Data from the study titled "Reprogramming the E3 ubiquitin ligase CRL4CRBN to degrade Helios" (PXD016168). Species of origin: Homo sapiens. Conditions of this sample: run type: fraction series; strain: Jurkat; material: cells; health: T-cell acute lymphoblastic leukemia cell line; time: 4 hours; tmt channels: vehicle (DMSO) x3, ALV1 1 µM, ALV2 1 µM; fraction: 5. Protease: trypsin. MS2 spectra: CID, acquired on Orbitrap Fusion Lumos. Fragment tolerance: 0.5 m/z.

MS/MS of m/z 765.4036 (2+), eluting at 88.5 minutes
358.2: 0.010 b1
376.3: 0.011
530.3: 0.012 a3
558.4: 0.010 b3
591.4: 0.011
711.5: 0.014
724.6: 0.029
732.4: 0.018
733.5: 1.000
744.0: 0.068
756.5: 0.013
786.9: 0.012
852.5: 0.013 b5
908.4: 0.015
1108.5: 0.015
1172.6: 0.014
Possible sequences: {"[TMT6plex]-QTVM[Oxidation]FSATFPR": "90%"}
Molecular formula: C66[13C]4H109N16[15N]O19S
Error: +1.0 ppm
Explained intensity: 4%
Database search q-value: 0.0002
From protein: Probable ATP-dependent RNA helicase DDX46 (DDX46, Q7L014)
Position in protein: 555-565
Order not shown by the fragments: T2-V3, M4-F5, S6-R11